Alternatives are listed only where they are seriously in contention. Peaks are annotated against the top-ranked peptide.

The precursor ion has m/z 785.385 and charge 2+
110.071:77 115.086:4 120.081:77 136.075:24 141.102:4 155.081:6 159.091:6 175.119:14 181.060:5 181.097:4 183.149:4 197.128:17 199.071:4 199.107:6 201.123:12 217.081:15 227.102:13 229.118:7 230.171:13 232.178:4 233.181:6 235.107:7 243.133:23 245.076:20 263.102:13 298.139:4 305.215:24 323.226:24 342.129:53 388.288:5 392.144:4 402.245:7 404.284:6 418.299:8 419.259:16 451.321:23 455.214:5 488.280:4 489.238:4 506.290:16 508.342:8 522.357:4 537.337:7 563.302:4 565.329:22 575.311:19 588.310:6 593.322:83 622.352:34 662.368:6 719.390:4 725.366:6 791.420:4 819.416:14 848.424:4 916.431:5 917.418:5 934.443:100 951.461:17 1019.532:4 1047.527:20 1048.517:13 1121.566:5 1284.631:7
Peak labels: [(419.259, "b1"), (506.290, "b2"), (593.322, "b3"), (819.416, "b5"), (934.443, "b6"), (1047.527, "b7"), (243.133, "y2-H2O"), (488.280, "b2-H2O"), (575.311, "b3-H2O"), (916.431, "b6-H2O"), (917.418, "b6-NH3"), (565.329, "a3"), (791.420, "a5"), (1019.532, "a7"), (199.107, "internal PE-CO"), (201.123, "internal DL-CO"), (217.081, "internal ED-CO"), (227.102, "internal PE"), (229.118, "internal DL"), (235.107, "internal FD-CO"), (245.076, "internal ED"), (263.102, "internal FD"), (342.129, "internal PED"), (392.144, "internal FDE"), (455.214, "internal PEDL"), (120.081, "immonium F"), (305.215, "tag ion")]
Match: [TMTpro]-NSSPEDLFDEI (0.98)
Explained intensity: 60% | Cleavages seen: 6 of 10 | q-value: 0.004 | Protein's organism: Homo sapiens

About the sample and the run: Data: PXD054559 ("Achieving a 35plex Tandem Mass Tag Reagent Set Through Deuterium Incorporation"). The origin of the sample is Homo sapiens. Experimental condition: material: cells. The proteins were cleaved with trypsin. Spectra were acquired by HCD fragmentation.